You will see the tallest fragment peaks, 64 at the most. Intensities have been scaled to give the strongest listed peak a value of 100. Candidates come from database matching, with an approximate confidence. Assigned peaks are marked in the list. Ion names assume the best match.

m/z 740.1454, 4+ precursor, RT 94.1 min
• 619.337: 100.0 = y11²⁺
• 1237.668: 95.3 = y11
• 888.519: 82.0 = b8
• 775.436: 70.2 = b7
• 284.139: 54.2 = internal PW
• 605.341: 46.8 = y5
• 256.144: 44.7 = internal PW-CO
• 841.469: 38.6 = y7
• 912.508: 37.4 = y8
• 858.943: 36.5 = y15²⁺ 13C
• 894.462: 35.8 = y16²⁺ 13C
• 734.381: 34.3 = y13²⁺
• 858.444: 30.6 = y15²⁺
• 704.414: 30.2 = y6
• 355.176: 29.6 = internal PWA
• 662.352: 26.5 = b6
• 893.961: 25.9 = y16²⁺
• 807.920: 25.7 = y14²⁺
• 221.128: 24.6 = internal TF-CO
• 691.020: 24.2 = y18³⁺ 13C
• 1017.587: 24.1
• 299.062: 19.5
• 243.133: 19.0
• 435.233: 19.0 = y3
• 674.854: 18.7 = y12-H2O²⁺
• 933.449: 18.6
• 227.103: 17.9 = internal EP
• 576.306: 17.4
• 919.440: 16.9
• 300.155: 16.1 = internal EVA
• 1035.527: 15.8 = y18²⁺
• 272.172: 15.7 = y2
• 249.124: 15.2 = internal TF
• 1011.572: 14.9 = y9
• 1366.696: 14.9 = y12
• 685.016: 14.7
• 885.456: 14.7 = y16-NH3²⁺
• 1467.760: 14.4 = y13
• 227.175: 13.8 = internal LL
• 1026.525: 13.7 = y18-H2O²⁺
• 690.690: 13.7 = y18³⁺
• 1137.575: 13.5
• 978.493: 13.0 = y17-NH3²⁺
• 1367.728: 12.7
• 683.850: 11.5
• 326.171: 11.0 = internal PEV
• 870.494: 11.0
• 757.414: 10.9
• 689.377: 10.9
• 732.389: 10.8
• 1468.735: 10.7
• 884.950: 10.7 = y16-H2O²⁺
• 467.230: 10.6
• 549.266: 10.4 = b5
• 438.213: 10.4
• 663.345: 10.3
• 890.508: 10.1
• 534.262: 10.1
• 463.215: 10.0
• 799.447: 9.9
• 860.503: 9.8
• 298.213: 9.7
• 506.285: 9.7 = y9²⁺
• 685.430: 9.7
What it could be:
- AKFSDLLIPWATFTEPEVAHVGLYPR | 99%
PTMs: none | Monoisotopic mass: 2956.5487 Da | Mass error: +1.3 ppm | Intensity explained: 78% | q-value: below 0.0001 | Protein's organism: Ectocarpus siliculosus | Observed mass: 2956.552 Da

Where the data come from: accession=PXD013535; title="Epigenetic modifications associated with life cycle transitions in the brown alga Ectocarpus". Sample: Ectocarpus siliculosus. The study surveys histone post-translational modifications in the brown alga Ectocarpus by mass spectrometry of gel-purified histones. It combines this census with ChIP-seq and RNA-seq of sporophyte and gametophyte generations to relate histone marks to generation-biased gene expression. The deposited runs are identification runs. The sample: strain: Ec32; material: histones from isolated nuclei; extract: acid-extracted histones, SDS-PAGE gel band, protease digest. The digest was prepared with trypsin. The mass spectrometer used was Q Exactive HF-X, with HCD as the fragmentation method.